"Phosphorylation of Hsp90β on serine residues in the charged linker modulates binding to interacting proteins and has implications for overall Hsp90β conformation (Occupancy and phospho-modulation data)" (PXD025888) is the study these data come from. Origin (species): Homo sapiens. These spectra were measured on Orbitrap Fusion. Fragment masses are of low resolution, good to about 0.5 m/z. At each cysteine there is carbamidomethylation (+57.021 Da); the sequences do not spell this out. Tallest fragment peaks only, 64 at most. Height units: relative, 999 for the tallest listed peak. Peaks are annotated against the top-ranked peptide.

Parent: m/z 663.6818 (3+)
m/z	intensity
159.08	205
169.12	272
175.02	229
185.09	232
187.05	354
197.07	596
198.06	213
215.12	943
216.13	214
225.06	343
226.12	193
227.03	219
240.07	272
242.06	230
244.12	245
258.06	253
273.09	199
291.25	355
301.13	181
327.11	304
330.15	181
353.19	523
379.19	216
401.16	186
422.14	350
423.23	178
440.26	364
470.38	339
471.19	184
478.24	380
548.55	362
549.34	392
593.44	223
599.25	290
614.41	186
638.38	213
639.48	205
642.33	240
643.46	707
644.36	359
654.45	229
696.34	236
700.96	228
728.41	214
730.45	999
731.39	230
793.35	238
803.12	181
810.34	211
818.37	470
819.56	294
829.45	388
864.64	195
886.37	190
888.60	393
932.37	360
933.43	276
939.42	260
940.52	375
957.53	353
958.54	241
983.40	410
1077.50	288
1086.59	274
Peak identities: -
Proposed peptides: unidentified